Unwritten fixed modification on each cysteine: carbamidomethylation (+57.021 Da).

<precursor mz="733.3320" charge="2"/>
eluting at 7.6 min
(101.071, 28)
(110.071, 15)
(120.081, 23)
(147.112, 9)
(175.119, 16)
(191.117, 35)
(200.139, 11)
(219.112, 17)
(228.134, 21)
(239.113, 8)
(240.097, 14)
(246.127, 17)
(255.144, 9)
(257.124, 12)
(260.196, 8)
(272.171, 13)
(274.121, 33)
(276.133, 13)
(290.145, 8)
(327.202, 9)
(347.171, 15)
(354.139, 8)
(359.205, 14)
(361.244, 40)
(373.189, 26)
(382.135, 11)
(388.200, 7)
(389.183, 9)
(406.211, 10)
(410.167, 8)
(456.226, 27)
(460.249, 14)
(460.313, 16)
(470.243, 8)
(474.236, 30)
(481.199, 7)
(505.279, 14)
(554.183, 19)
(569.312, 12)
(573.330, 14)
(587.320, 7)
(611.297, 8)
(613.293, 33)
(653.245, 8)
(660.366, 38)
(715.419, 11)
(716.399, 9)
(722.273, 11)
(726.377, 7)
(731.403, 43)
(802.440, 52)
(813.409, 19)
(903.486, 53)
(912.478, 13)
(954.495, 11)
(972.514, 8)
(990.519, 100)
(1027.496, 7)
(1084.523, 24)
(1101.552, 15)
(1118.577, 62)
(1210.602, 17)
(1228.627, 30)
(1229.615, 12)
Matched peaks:
imm. H	110.071
y1	175.119
y2	290.145
a3	354.139
b3	382.135
b5	554.183
y11^2+	611.297
y5	613.293
b6	653.245
b7-18	722.273
y6	726.377
y7	813.409
y8	912.478
y9	1027.496
y10	1084.523
Possible sequences: {"(+42.01)-SDHGDVSLPPEDR": "99%"}
PTMs: acetylation on the N-terminus; Monoisotopic mass: 1464.6481 Da; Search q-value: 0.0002

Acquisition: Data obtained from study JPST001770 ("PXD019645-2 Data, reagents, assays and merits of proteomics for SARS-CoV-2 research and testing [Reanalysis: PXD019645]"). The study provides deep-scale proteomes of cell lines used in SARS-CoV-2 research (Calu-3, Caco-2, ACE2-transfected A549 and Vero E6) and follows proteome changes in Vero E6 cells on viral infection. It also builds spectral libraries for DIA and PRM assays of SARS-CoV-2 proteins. Digestion protease: trypsin. Instrument for these spectra: Orbitrap Fusion Lumos.